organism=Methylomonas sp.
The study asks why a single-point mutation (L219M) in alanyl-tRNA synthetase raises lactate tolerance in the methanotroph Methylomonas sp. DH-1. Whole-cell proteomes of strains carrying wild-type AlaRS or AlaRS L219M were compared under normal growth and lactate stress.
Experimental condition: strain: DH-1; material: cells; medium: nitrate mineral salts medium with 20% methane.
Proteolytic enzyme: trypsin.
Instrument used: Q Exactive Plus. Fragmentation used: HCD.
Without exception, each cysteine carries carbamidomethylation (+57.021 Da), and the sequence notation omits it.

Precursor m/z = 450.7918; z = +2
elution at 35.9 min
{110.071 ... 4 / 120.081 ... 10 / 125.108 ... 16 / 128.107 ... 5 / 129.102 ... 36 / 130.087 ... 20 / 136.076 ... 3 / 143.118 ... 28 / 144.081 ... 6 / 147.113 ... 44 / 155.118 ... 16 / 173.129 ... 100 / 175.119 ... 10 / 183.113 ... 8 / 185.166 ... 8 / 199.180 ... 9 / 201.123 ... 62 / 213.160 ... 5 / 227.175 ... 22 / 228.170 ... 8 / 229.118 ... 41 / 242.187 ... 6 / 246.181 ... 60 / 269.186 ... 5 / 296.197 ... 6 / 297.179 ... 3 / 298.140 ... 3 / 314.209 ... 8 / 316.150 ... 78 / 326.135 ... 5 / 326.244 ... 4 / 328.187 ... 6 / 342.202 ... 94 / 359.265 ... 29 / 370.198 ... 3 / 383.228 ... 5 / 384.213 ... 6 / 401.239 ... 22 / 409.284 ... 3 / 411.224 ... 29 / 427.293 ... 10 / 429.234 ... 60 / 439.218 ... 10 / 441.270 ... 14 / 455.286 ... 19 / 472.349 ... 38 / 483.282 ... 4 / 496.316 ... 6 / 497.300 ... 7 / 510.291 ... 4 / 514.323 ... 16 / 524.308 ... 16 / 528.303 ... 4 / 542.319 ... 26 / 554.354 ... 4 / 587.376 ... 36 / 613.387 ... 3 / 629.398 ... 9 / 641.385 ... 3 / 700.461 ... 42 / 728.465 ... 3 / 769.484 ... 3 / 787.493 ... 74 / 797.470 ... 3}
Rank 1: LSLDLLVK (confidence 0.99)
PTMs: none; Chemical formula: C42H77N9O12; Calculated mass: 899.5692 Da; Precursor error: -0.1 ppm; Bonds covered: 7 of 7; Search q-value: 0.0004; Stretches of unproven order: none
Assignments:
{110.071 ... 4 unassigned / 120.081 ... 10 unassigned / 125.108 ... 16 unassigned / 128.107 ... 5 unassigned / 129.102 ... 36 y1-H2O / 130.087 ... 20 y1-NH3 / 136.076 ... 3 unassigned / 143.118 ... 28 unassigned / 144.081 ... 6 unassigned / 147.113 ... 44 y1 / 155.118 ... 16 unassigned / 173.129 ... 100 a2 / 175.119 ... 10 unassigned / 183.113 ... 8 b2-H2O / 185.166 ... 8 LV-CO internal / 199.180 ... 9 LL-CO internal / 201.123 ... 62 b2 / 213.160 ... 5 LV internal / 227.175 ... 22 LL internal / 228.170 ... 8 y2-H2O / 229.118 ... 41 LD internal / 242.187 ... 6 unassigned / 246.181 ... 60 y2 / 269.186 ... 5 unassigned / 296.197 ... 6 b3-H2O / 297.179 ... 3 unassigned / 298.140 ... 3 SLD-H2O internal / 314.209 ... 8 b3 / 316.150 ... 78 SLD internal / 326.135 ... 5 unassigned / 326.244 ... 4 LLV internal / 328.187 ... 6 unassigned / 342.202 ... 94 LDL internal / 359.265 ... 29 y3 / 370.198 ... 3 unassigned / 383.228 ... 5 unassigned / 384.213 ... 6 unassigned / 401.239 ... 22 a4 / 409.284 ... 3 unassigned / 411.224 ... 29 b4-H2O / 427.293 ... 10 unassigned / 429.234 ... 60 b4 / 439.218 ... 10 unassigned / 441.270 ... 14 DLLV internal / 455.286 ... 19 LDLL internal / 472.349 ... 38 y4 / 483.282 ... 4 unassigned / 496.316 ... 6 unassigned / 497.300 ... 7 unassigned / 510.291 ... 4 unassigned / 514.323 ... 16 a5 / 524.308 ... 16 b5-H2O / 528.303 ... 4 unassigned / 542.319 ... 26 b5 / 554.354 ... 4 unassigned / 587.376 ... 36 y5 / 613.387 ... 3 unassigned / 629.398 ... 9 unassigned / 641.385 ... 3 unassigned / 700.461 ... 42 y6 / 728.465 ... 3 unassigned / 769.484 ... 3 y7-H2O / 787.493 ... 74 y7 / 797.470 ... 3 unassigned}